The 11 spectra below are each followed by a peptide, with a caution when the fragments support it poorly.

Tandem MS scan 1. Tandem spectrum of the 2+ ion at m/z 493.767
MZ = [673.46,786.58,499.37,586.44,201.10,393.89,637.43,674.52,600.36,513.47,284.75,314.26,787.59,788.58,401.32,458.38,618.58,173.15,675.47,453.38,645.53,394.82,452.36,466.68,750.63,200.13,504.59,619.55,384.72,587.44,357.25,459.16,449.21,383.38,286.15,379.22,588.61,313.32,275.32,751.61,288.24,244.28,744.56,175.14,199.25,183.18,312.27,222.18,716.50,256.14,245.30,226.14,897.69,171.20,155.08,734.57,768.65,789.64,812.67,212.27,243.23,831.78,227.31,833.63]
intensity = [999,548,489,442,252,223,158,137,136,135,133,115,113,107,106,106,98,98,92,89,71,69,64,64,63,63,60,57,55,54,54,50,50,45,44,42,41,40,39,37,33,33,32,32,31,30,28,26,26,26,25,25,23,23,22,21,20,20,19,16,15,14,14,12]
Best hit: AQ[Deamidated]ISSPNLR (prob. 0.98)
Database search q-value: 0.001 | Order taken from the database: P6-N7
Ions assigned:
173.15	a2
175.14	y1
183.18	b2-18
201.10	b2
284.75	y5-18^2+
288.24	y2
314.26	b3
393.89	y7^2+
401.32	b4
458.38	y8^2+
499.37	y4
586.44	y5
587.44	y5 M+1
673.46	y6
674.52	y6 M+1
786.58	y7
787.59	y7 M+1

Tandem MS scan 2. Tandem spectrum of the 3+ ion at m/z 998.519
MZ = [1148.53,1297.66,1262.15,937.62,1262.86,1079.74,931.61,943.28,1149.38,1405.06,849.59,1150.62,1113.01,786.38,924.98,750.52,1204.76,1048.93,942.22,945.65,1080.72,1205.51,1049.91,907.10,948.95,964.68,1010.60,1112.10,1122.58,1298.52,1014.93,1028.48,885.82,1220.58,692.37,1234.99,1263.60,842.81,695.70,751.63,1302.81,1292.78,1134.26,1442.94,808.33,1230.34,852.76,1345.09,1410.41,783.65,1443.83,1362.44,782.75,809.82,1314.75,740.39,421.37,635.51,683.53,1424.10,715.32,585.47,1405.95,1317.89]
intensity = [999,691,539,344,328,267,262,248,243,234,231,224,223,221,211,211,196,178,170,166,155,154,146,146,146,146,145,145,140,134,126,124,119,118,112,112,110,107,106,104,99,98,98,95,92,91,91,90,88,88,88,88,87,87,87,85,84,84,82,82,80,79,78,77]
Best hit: LASQANIAQ[Deamidated]VLAELKEYATEVDVDFVR (prob. 0.55)
Ions assigned:
421.37	y3
585.47	b6
635.51	y5
750.52	y6
751.63	y6 M+1
786.38	y13^2+
842.81	y14^2+
849.59	y7
907.10	y15^2+
937.62	y25^3+
1048.93	y18^2+
1079.74	y9
1080.72	y9 M+1
1122.58	b21^2+
1148.53	y20^2+
1262.15	y22^2+
1297.66	y23^2+
1410.41	b26^2+
1442.94	y12
1443.83	y12 M+1

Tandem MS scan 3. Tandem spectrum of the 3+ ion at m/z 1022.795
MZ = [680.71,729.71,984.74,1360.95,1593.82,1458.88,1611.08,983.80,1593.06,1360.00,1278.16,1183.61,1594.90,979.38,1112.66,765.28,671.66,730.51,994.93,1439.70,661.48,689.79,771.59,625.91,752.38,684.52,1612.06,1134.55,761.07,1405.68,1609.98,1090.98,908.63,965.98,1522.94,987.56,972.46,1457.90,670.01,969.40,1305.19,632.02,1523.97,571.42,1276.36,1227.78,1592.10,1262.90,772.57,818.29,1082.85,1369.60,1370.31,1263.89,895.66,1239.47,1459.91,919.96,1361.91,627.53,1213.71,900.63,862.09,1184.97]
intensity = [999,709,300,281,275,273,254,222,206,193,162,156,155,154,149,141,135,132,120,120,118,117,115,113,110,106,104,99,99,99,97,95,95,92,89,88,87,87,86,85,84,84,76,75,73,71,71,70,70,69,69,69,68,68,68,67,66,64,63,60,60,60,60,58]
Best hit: QEASTGQSPEDHASLAPPLS[Phospho]PDHSSLEAK (prob. 0.75)
Ions assigned:
670.01	b13^2+
680.71	y13-98^2+
684.52	b7-18
729.71	y13^2+
761.07	b15-18^2+
765.28	y14^2+
771.59	y7
900.63	y17^2+
969.40	y18^2+
983.80	y9
1112.66	b11-18
1262.90	y12-98
1360.00	y13-98
1360.95	y12 or b26^2+
1457.90	y13
1609.98	b16

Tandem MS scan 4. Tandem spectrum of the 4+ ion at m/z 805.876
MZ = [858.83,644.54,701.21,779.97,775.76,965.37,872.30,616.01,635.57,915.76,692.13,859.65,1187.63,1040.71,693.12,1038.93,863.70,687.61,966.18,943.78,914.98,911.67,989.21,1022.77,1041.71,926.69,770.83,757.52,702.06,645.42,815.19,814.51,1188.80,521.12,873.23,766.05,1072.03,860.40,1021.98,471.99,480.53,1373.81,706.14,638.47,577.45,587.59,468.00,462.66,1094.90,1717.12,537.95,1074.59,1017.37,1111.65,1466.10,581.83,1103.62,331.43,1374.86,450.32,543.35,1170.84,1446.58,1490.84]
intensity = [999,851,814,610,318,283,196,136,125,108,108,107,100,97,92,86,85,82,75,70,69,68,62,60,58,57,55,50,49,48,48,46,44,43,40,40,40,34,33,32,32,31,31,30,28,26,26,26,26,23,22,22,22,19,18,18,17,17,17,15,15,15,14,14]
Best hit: unidentified

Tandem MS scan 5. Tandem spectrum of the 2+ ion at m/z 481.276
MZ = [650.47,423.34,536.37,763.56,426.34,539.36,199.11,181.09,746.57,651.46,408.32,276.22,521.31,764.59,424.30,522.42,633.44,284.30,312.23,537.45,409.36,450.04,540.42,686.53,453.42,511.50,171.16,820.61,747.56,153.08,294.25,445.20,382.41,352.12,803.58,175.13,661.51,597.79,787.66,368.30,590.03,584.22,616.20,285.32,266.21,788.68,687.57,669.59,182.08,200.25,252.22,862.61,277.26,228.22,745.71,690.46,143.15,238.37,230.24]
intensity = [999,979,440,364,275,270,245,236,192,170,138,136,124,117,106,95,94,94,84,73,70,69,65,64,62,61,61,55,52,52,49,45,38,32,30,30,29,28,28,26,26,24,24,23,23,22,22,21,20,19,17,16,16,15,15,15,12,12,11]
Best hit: TPIRAFQ[Deamidated]K (prob. 0.65) / TPIR[Deamidated]AFQK (prob. 0.25)
The peaks do not settle the modification site.
Ions assigned, assuming the first:
171.16	a2
181.09	b2-18
199.11	b2
276.22	y2
284.30	a3
294.25	b3-18
312.23	b3
382.41	y6^2+
408.32	b7^2+
423.34	y3
424.30	y3 M+1
511.50	a5
521.31	b5-18
539.36	b5
540.42	b5 M+1
633.44	y5-17
650.47	y5
651.46	y5 M+1
669.59	b6-17
686.53	b6
687.57	b6 M+1
746.57	y6-17
747.56	y6-17 M+1
763.56	y6
764.59	y6 M+1

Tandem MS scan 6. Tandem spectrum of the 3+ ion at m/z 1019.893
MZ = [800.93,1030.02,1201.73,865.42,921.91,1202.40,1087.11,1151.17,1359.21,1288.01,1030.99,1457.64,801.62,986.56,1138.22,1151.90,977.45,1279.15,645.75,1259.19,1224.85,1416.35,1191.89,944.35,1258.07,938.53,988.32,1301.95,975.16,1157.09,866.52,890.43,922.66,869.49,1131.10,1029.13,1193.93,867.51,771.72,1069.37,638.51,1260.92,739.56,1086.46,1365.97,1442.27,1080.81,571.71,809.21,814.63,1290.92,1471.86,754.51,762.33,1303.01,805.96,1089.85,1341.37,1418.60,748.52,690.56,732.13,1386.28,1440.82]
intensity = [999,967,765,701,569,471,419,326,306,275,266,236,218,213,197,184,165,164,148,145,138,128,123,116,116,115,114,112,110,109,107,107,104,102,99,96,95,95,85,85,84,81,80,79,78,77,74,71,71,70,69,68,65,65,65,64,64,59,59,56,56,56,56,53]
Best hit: not identified

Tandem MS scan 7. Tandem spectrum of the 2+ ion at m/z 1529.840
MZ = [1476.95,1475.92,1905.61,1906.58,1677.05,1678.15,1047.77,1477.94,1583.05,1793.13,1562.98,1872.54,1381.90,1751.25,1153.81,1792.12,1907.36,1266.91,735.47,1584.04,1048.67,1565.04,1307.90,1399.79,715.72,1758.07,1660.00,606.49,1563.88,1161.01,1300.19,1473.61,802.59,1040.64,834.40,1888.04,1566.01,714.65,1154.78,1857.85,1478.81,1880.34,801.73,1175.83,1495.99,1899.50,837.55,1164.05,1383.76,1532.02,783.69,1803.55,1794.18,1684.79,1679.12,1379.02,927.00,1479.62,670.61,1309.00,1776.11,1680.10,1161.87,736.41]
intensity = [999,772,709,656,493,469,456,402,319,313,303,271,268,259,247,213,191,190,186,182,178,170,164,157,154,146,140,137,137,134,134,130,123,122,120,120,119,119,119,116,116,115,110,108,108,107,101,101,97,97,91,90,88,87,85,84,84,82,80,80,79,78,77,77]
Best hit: FLLQLVSPAAILDNSPAFLNVVETNPFK with an M+1 precursor (prob. 0.95)
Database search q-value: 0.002 | Order taken from the database: F1-V6, P8-A10, F18-L19, N20-V22, T24-K28
Ions assigned:
606.49	y5
714.65	b6
735.47	y6
736.41	y6 M+1
783.69	b7-18
801.73	b7
1040.64	b10
1047.77	y9
1048.67	y9 M+1
1153.81	b11
1154.78	b11 M+1
1266.91	b12
1307.90	y11
1309.00	y11 M+1
1379.02	y12
1381.90	b13
1475.92	y13
1495.99	b14
1562.98	y14
1563.88	y14 M+1
1565.04	b15-18
1583.05	b15
1584.04	b15 M+1
1660.00	y15-17
1677.05	y15
1678.15	y15 M+1
1680.10	b16
1751.25	b17
1792.12	y16

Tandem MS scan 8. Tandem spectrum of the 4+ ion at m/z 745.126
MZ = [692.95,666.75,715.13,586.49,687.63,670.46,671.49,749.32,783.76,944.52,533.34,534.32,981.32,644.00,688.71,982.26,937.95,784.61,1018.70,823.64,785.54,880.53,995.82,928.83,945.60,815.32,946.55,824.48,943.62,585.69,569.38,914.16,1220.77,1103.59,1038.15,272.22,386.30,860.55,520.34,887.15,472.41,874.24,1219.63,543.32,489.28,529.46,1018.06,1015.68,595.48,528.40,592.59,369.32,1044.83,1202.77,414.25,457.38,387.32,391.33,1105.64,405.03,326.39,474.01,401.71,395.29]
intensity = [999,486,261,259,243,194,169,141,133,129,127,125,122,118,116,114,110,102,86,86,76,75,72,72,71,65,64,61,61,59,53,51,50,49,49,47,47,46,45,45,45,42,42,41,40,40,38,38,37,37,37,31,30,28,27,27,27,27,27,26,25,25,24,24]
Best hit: no reliable match

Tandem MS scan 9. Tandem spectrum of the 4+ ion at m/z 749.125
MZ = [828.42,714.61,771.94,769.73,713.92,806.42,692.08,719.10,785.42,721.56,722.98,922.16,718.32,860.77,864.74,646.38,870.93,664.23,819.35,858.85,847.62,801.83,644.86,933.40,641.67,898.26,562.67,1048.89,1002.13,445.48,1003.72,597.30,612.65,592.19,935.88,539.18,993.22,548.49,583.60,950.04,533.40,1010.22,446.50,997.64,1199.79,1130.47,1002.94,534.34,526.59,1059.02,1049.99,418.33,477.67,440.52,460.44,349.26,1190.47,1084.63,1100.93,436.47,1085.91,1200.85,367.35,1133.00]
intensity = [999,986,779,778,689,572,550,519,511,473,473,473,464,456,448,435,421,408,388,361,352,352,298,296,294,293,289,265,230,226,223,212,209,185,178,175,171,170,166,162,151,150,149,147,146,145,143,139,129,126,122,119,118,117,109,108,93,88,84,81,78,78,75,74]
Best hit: EPSAPSIPTPAYQSSPAGGH[Carbamidomethyl]APTPPTPAPR (prob. 0.30)
Ions assigned:
367.35	b4-18
828.42	y17^2+
933.40	y9
1130.47	b23^2+

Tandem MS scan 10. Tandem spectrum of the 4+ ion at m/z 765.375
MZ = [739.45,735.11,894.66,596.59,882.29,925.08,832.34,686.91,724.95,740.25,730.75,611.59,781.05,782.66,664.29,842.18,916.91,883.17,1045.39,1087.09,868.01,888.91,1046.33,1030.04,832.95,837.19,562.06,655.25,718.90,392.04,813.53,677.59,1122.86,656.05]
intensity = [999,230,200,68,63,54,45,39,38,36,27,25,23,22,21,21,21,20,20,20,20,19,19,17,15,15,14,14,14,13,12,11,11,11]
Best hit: C[Carbamidomethyl]IGEGQFGDVHQGIYM[Carbamidomethyl]SPENPALAVAIK (prob. 0.20) / C[Carbamidomethyl]IGEGQFGDVH[Carbamidomethyl]QGIYMSPENPALAVAIK (prob. 0.05)
The peaks do not settle the modification site.
Ions assigned, assuming the first:
781.05	y14^2+
782.66	y8
832.34	b8-17

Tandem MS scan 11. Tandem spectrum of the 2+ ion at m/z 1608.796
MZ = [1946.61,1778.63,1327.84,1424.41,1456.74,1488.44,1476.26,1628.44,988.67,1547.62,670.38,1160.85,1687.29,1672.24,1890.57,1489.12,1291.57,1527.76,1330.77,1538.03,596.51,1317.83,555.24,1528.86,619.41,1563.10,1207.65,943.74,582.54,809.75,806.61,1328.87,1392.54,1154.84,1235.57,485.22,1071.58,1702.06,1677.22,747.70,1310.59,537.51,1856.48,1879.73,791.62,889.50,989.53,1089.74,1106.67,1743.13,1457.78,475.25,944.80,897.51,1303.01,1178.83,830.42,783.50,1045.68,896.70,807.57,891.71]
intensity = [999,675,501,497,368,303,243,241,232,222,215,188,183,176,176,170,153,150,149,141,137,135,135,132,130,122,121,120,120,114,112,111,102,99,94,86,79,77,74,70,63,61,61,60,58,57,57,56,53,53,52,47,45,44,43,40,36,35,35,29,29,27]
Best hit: [Carbamidomethyl]-IAGAPEPLTVTAPSLTIAENMADLIDGYC[Carbamidomethyl]R (prob. 0.30) / IAGAPE[Carbamidomethyl]PLTVTAPSLTIAENMADLIDGYC[Carbamidomethyl]R (prob. 0.05)
The peaks do not settle the modification site.
Ions assigned, assuming the first:
537.51	y4-18
555.24	y4
596.51	b6
670.38	y5
783.50	y6
806.61	b8
807.57	b8 M+1
889.50	b9-18
896.70	y7
988.67	b10-18
989.53	b10-18 M+1
1089.74	b11-18
1160.85	b12-18
1178.83	b12
1310.59	y11-17
1327.84	y11
1328.87	y11 M+1
1424.41	y26^2+
1456.74	y12
1488.44	y28^2+
1527.76	y13
1528.86	y13 M+1
1743.13	b18-18

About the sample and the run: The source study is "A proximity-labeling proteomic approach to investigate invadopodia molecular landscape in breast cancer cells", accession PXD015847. The origin of the sample is Homo sapiens. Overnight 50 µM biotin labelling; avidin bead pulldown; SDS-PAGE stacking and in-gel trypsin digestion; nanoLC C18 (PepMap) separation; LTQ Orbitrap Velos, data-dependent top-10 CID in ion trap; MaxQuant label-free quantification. Cleavage enzyme: trypsin. The instrument used was LTQ Orbitrap Velos. Low-resolution MS/MS; allow 0.5 m/z on fragment masses.